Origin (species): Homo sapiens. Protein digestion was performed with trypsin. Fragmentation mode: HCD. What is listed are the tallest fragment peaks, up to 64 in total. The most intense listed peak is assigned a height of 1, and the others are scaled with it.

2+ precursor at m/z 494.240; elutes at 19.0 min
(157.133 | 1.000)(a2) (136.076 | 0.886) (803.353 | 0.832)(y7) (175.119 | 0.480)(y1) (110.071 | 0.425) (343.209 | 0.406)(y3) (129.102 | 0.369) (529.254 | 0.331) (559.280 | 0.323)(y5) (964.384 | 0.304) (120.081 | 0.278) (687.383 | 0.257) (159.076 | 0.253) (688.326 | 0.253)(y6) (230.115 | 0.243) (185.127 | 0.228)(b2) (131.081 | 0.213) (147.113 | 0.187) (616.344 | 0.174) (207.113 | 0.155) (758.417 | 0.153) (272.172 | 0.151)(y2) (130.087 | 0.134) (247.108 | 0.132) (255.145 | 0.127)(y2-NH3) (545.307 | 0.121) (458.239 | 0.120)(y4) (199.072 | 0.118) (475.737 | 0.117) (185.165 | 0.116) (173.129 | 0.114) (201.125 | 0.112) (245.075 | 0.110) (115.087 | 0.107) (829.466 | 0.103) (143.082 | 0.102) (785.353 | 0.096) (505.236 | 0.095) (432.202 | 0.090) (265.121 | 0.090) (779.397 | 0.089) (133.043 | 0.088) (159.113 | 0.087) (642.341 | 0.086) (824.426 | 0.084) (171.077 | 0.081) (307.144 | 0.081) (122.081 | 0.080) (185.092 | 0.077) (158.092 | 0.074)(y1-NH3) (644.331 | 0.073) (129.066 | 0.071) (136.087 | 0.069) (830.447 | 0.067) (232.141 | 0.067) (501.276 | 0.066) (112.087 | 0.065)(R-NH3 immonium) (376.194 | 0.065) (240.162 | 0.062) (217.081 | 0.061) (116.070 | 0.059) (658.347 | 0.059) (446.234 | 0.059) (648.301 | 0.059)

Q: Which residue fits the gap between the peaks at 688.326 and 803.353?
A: Peak-to-peak difference 115.027; matches aspartate (D), residue mass 115.027.

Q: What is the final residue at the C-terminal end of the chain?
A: R, that is, arginine.

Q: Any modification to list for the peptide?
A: No modifications to list.

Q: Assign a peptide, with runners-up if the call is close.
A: ALDETDAPR
Conf.: 99%